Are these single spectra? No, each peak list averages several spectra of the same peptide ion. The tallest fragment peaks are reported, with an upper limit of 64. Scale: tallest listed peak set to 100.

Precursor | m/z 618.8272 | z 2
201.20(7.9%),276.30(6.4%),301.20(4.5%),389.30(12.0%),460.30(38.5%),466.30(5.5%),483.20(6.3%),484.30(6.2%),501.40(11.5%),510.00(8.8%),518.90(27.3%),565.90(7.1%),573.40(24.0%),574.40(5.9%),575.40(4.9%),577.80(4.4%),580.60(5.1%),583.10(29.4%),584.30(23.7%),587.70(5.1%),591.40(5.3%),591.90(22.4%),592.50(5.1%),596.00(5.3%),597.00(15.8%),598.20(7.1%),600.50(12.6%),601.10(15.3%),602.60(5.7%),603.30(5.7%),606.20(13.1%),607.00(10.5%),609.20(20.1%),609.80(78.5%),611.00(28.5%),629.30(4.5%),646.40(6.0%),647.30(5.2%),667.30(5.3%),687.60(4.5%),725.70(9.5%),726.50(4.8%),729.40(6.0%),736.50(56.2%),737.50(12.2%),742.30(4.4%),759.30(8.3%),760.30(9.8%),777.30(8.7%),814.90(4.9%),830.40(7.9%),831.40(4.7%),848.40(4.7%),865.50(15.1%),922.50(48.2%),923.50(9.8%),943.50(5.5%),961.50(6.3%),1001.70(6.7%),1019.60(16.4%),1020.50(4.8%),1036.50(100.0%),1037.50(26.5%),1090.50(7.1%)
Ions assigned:
y_2 +EK	276.30
y_3 +L	389.30
y_4 +A	460.30
y_5 +I	573.40
y_6 +Y	736.50
y_7 +E	865.50
y_8 +G	922.50
y_9 +N	1036.50
y_9²⁺	518.90
b_2 +SL	201.20
b_5 +NGE	501.40
b_7 +YI	777.30
b_8 +A	848.40
b_9 +L	961.50
b_10 +E	1090.50
y_9-NH3	1019.60
y_9-H2O²⁺	510.00
b_5-H2O	483.20
b_6-H2O	646.40
b_7-H2O	759.30
b_7-NH3	760.30
b_8-H2O	830.40
b_9-H2O	943.50
p-H2O²⁺	609.80
y_5 iso1	574.40
y_6 iso1	737.50
y_8 iso1	923.50
y_9-NH3 iso1	1020.50
y_9 iso1	1037.50
Sequences that fit: {"SLNGEYIALEK": "99%"}
PTMs: none | Theoretical neutral mass: 1235.6398 Da | Matched intensity: 64% | Backbone bonds with an ion: 9 of 10 | From protein: Long-chain-fatty-acid--CoA ligase 2 (lcf2, Q9P7D7) | Species: Schizosaccharomyces pombe | Stretches of unproven order: S1-L2

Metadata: Taxonomy: Schizosaccharomyces pombe. Fragmentation by CID. Fragment tolerance: 0.5 m/z.